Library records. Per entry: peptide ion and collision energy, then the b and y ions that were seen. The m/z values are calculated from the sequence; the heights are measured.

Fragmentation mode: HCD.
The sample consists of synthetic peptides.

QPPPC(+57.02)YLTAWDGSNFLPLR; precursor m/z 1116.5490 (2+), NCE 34
[175.119]=47 y1+,[226.119]=3 b2+,[288.203]=13 y2+,
[323.171]=5 b3+,[385.256]=53 y3+,[420.224]=9 b4+,
[498.340]=17 y4+,[645.408]=8 y5+,[846.483]=5 y7+,
[903.505]=100 y8+,[955.467]=5 y16++,[1003.993]=71 y17++,
[1018.532]=30 y9+,[1052.520]=5 y18++,[1204.611]=53 y10+,
[1275.648]=49 y11+,[1376.696]=80 y12+,[1489.780]=34 y13+,
[1652.843]=14 y14+,[1812.874]=7 y15+,[1909.927]=17 y16+

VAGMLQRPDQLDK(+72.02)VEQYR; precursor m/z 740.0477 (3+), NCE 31
[171.113]=9 b2+,[175.119]=81 y1+,[228.134]=39 b3+,
[338.182]=15 y2+,[359.175]=1 b4+,[447.738]=8 y6++,
[466.241]=40 y3+,[472.259]=3 b5+,[505.251]=100 y7++,
[561.793]=26 y8++,[694.352]=42 y5+,[731.862]=5 y11++,
[756.419]=2 b7+,[894.468]=34 y6+,[940.980]=2 b16++,
[1009.495]=42 y7+,[1122.579]=44 y8+,[1209.641]=3 b11+

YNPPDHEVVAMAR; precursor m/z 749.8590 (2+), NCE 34
[175.119]=9 y1+,[246.156]=1 y2+,[278.114]=12 b2+,
[377.197]=1 y3+,[448.234]=3 y4+,[456.740]=7 y8++,
[514.253]=3 y9++,[547.302]=3 y5+,[562.779]=18 y10++,
[611.306]=100 y11++,[646.370]=8 y6+,[668.327]=1 y12++,
[775.413]=8 y7+,[912.472]=14 y8+,[1027.499]=6 y9+,
[1124.552]=23 y10+,[1221.604]=14 y11+

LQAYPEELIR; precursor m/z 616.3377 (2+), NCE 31
[175.119]=33 y1+,[242.150]=100 b2+,[288.203]=8 y2+,
[313.187]=58 b3+,[378.716]=9 y6++,[401.287]=5 y3+,
[476.250]=1 b4+,[530.330]=8 y4+,[659.372]=1 y5+,
[756.425]=79 y6+,[831.388]=4 b7+,[919.488]=39 y7+,
[990.525]=98 y8+,[1057.556]=1 b9+,[1118.584]=2 y9+

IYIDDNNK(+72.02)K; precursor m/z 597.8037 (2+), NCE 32
[147.113]=12 y1+,[277.155]=61 b2+,[288.161]=1 y4++,
[347.229]=14 y2+,[390.239]=1 b3+,[403.188]=1 y6++,
[459.730]=2 y7++,[461.272]=8 y3+,[505.266]=53 b4+,
[541.262]=4 y8++,[575.315]=20 y4+,[690.342]=22 y5+,
[805.369]=64 y6+,[848.378]=1 b7+,[918.453]=100 y7+,
[1081.516]=33 y8+

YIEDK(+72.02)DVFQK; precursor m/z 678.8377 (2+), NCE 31
[147.113]=69 y1+,[275.171]=17 y2+,[277.155]=42 b2+,
[406.197]=3 b3+,[422.240]=49 y3+,[521.224]=1 b4+,
[521.308]=25 y4+,[540.764]=1 y8++,[597.306]=3 y9++,
[836.367]=5 b6+,[836.451]=21 y6+,[935.436]=1 b7+,
[951.478]=39 y7+,[1080.521]=100 y8+,[1193.605]=6 y9+

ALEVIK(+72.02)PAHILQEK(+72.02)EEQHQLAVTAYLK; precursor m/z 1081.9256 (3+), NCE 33
[147.113]=31 y1+,[185.128]=58 b2+,[260.197]=22 y2+,
[298.176]=36 y5++,[314.171]=86 b3+,[413.239]=89 b4+,
[423.260]=16 y3+,[494.297]=18 y4+,[526.324]=24 b5+,
[572.330]=21 y10++,[572.840]=5 b10++,[595.345]=37 y5+,
[694.413]=10 y6+,[726.440]=14 b6+,[765.451]=19 y7+,
[865.460]=7 y14++,[878.535]=20 y8+,[1006.593]=16 y9+,
[1050.552]=18 y17++,[1051.062]=13 b17++,[1119.592]=12 b18++,
[1143.652]=19 y10+,[1144.672]=10 b10+,[1175.624]=26 y19++,
[1183.621]=11 b19++,[1211.142]=8 y20++,[1259.669]=100 y21++,
[1275.682]=29 b21++,[1325.216]=6 b22++,[1359.727]=34 y22++,
[1411.258]=10 b24++,[1416.269]=21 y23++,[1465.803]=10 y24++,
[1529.796]=12 y13+,[1530.324]=6 y25++,[1729.912]=7 y14+

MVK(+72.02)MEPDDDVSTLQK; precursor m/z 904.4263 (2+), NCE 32
[147.113]=23 y1+,[231.116]=7 b2+,[275.171]=12 y2+,
[388.255]=17 y3+,[431.232]=88 b3+,[453.232]=2 y8++,
[489.303]=7 y4+,[562.273]=10 b4+,[576.335]=22 y5+,
[675.404]=7 y6+,[691.315]=10 b5+,[789.372]=5 y13++,
[905.457]=98 y8+,[1117.537]=100 y10+,[1246.580]=8 y11+,
[1377.620]=26 y12+,[1577.736]=1 y13+

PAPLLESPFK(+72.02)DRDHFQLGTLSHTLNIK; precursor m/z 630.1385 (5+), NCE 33
[147.113]=43 y1+,[169.097]=100 b2+,[260.197]=17 y2+,
[266.150]=11 b3+,[363.219]=14 y6++,[374.240]=32 y3+,
[379.234]=16 b4+,[492.318]=9 b5+,[542.311]=20 y10++,
[575.309]=10 y15+++,[588.372]=33 y5+,[598.854]=30 y11++,
[725.430]=19 y6+,[741.380]=14 b19+++,[805.445]=31 b8+,
[812.462]=40 y7+,[813.764]=33 y20+++,[842.775]=68 y21+++,
[885.789]=14 y22+++,[923.484]=42 y23+++,[1032.531]=17 b17++,
[1083.616]=30 y10+

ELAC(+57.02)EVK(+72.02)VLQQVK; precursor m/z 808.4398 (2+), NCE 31
[147.113]=100 y1+,[243.134]=79 b2+,[246.181]=32 y2+,
[314.171]=57 b3+,[374.240]=27 y3+,[474.202]=8 b4+,
[502.298]=37 y4+,[507.321]=2 y8++,[603.244]=10 b5+,
[615.382]=67 y5+,[621.824]=1 b10++,[651.858]=1 y10++,
[685.853]=7 b11++,[714.451]=97 y6+,[914.567]=83 y7+,
[1142.678]=46 y9+

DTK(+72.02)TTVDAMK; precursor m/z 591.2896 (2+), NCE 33
[147.113]=22 y1+,[217.082]=10 b2+,[278.153]=12 y2+,
[349.190]=20 y3+,[417.198]=19 b3+,[464.217]=24 y4+,
[483.252]=11 y8++,[518.237]=3 b9++,[518.246]=3 b4+,
[533.776]=2 y9++,[563.286]=13 y5+,[664.333]=41 y6+,
[765.381]=100 y7+,[965.497]=33 y8+

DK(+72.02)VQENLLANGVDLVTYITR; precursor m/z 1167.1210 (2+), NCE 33
[175.119]=38 y1+,[276.167]=17 y2+,[316.150]=98 b2+,
[389.251]=26 y3+,[415.219]=42 b3+,[543.277]=8 b4+,
[552.314]=20 y4+,[653.362]=45 y5+,[672.320]=15 b5+,
[752.430]=16 y6+,[786.363]=9 b6+,[865.514]=45 y7+,
[899.447]=25 b7+,[980.541]=29 y8+,[1012.531]=6 b8+,
[1079.609]=10 y9+,[1136.631]=52 y10+,[1250.674]=53 y11+,
[1321.711]=100 y12+,[1434.795]=69 y13+,[1547.879]=16 y14+,
[1661.922]=21 y15+,[1790.965]=11 y16+

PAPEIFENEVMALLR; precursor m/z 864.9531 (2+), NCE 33
[169.097]=16 b2+,[175.119]=10 y1+,[266.150]=2 b3+,
[288.203]=5 y2+,[395.193]=14 b4+,[401.287]=5 y3+,
[472.324]=10 y4+,[508.277]=4 b5+,[603.365]=15 y5+,
[611.318]=1 y10++,[655.345]=2 b6+,[667.860]=1 y11++,
[702.433]=19 y6+,[780.908]=15 y13++,[784.388]=1 b7+,
[816.427]=1 y14++,[831.476]=14 y7+,[898.430]=1 b8+,
[945.519]=38 y8+,[1027.473]=1 b9+,[1074.561]=50 y9+,
[1126.542]=1 b10+,[1221.630]=100 y10+,[1257.582]=1 b11+,
[1334.714]=41 y11+,[1463.756]=17 y12+,[1560.809]=22 y13+,
[1631.846]=3 y14+

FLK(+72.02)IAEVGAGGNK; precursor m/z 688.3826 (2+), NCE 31
[147.113]=100 y1+,[261.156]=38 y2+,[261.160]=38 b2+,
[318.177]=7 y3+,[375.199]=30 y4+,[446.236]=15 y5+,
[461.276]=46 b3+,[503.257]=60 y6+,[558.306]=29 y11++,
[558.308]=29 b11++,[574.360]=12 b4+,[602.326]=35 y7+,
[731.368]=29 y8+,[802.405]=93 y9+,[915.489]=71 y10+,
[1115.605]=17 y11+,[1115.609]=17 b11+